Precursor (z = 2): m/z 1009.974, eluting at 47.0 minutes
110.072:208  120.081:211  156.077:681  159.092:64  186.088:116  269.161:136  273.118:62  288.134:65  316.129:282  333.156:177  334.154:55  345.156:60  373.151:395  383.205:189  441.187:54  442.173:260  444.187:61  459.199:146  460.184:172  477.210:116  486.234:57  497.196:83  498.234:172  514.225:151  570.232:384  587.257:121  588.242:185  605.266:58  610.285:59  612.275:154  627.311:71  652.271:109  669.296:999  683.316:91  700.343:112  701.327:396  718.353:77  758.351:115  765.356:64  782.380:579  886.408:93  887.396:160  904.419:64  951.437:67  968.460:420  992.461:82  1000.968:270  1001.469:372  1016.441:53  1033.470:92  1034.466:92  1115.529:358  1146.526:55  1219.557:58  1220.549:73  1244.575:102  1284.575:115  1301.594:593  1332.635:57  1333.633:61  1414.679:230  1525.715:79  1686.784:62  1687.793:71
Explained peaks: 110.072 -> imm H | 120.081 -> imm F | 156.077 -> y1 | 159.092 -> imm W | 186.088 -> b2 | 269.161 -> y2 | 273.118 -> internal GSQ | 316.129 -> b3-NH3 | 333.156 -> b3 | 334.154 -> internal FW | 373.151 -> b4-NH3 | 383.205 -> y3 | 459.199 -> b5-H2O | 460.184 -> b5-NH3 | 477.210 -> b5 | 498.234 -> y4 | 587.257 -> b6-H2O | 588.242 -> b6-NH3 | 605.266 -> b6 | 612.275 -> y5 | 652.271 -> y6-NH3 | 669.296 -> y6 | 700.343 -> b7-H2O | 701.327 -> b7-NH3 | 718.353 -> b7 | 758.351 -> b8-NH3 | 765.356 -> y7-NH3 | 782.380 -> y7 | 886.408 -> b9-H2O | 887.396 -> b9-NH3 | 904.419 -> b9 | 951.437 -> y8-NH3 | 968.460 -> y8 | 1000.968 -> p-H2O(2+) | 1001.469 -> p-NH3(2+) | 1033.470 -> b10-H2O | 1034.466 -> b10-NH3 | 1115.529 -> y9 | 1219.557 -> b11-H2O | 1220.549 -> b11-NH3 | 1244.575 -> y10 | 1284.575 -> y11-NH3 | 1301.594 -> y11 | 1332.635 -> b12-H2O | 1333.633 -> b12-NH3 | 1414.679 -> y12 | 1525.715 -> y13-NH3 | 1686.784 -> y15 | 1687.793 -> y15 13C
Match: QGFGSQLGEFWLGNDNIH
Posterior probability: 0.99
Formula: C91H127N25O28; Backbone bonds with an ion: 15 of 17; From protein: Ficolin-1 (FCN1, O00602); Protein's organism: Homo sapiens; Precursor neutral mass: 2017.933 Da

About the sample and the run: The sample is from Homo sapiens. For these spectra the fragmentation method was HCD.